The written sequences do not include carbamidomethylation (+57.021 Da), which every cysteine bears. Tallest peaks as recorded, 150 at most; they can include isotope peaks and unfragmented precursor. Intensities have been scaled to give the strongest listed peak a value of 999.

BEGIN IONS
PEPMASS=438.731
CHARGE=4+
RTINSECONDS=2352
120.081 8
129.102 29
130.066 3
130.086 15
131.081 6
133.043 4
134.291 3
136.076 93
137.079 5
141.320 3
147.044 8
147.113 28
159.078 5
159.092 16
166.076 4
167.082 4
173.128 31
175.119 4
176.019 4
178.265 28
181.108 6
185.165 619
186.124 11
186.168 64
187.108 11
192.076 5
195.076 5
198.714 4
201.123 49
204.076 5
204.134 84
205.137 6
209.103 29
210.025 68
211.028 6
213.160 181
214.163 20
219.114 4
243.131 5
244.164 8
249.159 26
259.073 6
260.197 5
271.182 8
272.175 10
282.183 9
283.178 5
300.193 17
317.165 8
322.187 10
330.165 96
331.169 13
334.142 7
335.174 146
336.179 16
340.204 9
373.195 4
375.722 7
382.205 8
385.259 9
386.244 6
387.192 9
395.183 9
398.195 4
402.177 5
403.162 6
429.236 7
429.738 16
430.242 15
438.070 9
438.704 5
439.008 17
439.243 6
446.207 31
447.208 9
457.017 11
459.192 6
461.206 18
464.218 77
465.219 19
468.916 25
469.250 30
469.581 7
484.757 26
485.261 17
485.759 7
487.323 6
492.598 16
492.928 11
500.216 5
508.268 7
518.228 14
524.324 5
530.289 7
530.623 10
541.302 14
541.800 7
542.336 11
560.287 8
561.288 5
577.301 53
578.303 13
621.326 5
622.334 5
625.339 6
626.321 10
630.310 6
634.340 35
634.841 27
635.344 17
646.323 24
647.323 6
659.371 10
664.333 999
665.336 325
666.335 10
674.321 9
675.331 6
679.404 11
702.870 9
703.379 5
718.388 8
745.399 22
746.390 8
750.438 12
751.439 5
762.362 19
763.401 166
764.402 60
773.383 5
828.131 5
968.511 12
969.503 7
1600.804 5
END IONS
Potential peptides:
* YLAHWLSMAHRPAAK (0.90)
Mods: none
Molecular formula: C81H122N24O18S
Calculated monoisotopic mass: 1750.9090 Da
Intensity explained: 14%
Backbone bonds with an ion: 11 of 14
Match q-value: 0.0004
Protein's organism: Mus musculus
Annotation:
- 136.08: imm. Y
- 201.12: y2-NH3
- 634.34: y11 2+
- 469.25: y12 3+ isotope
- 129.10: y1-H2O
- 147.11: y1
- 634.84: y11 2+ isotope
- 249.16: a2
- 484.76: y9 2+
- 468.92: y12 3+
- 485.26: y9 2+ isotope
- 635.34: y11 2+ 2nd isotope
- 492.60: y13 3+
- 159.09: imm. W
- 130.09: y1-NH3
- 541.30: y10 2+
- 750.44: y7
- 968.51: y9
- 679.40: y6
- 542.34: y5
- 492.93: y13 3+ isotope
- 530.62: y14 3+ isotope
- 340.20: y6 2+
- 702.87: y12 2+
- 530.29: y14 3+
- 485.76: y9 2+ 2nd isotope
- 469.58: y12 3+ 2nd isotope
- 375.72: y7 2+
- 541.80: y10 2+ isotope
- 386.24: y4
- 625.34: y11-H2O 2+
- 751.44: y7 isotope
- 137.08: imm. Y isotope
- 243.13: b4 2+
Probably co-isolated: LVSLEMGK [z=2] - y2 204.13, b2 213.16, b3 300.19, y3 335.17, y4 464.22, y5 577.30, y6 664.33, y7 763.40

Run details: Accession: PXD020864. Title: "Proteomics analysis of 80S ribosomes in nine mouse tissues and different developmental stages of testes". Organism(s): Mus musculus. Recorded for this sample: material: liver; time: adult; extract: 80S ribosome (monosome) proteins. The digestion used trypsin. Peptides were fragmented with HCD and the spectra were recorded on Orbitrap Fusion Lumos.